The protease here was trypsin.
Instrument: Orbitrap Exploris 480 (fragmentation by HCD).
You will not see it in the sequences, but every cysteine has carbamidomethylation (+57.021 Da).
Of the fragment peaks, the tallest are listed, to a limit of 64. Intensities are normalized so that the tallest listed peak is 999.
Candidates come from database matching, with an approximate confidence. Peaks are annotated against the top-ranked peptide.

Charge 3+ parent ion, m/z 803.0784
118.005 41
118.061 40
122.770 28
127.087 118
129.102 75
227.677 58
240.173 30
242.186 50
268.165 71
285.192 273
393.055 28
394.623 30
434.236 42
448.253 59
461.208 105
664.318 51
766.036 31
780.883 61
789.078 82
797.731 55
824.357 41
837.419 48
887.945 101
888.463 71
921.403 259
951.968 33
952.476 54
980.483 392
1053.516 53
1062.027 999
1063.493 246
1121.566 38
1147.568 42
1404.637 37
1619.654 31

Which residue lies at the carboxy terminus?
Arginine (R)

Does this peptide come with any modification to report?
Yes, it carries carbamylation on K2.

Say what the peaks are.
| m/z | ion |
|---|---|
| 434.236 | y4 |
| 664.318 | y6 |
| 824.357 | y7 |
| 921.403 | y8 |
| 461.208 | y8^2 |
| 1404.637 | y12 |
| 780.883 | y13^2 |
| 837.419 | y14^2 |
| 887.945 | y15^2 |
| 951.968 | y16^2 |
| 980.483 | y17^2 |
| 1062.027 | y18^2 |
| 1147.568 | y19^2 |
| 285.192 | b2 |
| 448.253 | b3 |
| 1053.516 | y18-NH3^2 |
| 268.165 | b2-NH3 |
| 952.476 | y16^2 iso1 |

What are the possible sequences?
LK(carb)YGQTIRPICLPCTEGTTR (90%)